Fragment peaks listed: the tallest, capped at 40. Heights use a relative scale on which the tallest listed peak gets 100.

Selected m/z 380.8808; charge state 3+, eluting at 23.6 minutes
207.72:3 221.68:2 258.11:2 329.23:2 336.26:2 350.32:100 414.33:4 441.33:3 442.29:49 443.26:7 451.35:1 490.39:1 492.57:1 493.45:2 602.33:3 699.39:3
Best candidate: [TMTpro]-HPC[Carbamidomethyl]LGPR - 90%
Modified residues: a TMTpro tag on the N-terminus and carbamidomethylation on C3
Chemical formula: C43[13C]7H82N14[15N]2O12S
Monoisotopic mass: 1139.6194 Da
Mass error: +1.0 ppm
Explained intensity: 85%
Cleavages seen: 2 of 6
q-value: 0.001
Neutral mass: 1139.621 Da
Peak identities: 329.23 (y3) | 350.32 (y6^2+ or b3^2+) | 414.33 (a1) | 442.29 (y4 or b1) | 602.33 (y5)

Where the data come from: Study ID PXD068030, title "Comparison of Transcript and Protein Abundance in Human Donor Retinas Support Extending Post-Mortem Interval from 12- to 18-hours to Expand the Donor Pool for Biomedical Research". Material from Homo sapiens was analysed. Experimental condition: material: retina (macular punch inferior to fovea); mixed in multiplex: post-mortem interval 12 h and 18 h, 7 donors; fraction: high pH fraction 22% acetonitrile. The enzyme used for digestion was trypsin. How were the spectra acquired? On Orbitrap Eclipse, using CID. Expect fragment mass errors of up to 0.5 m/z.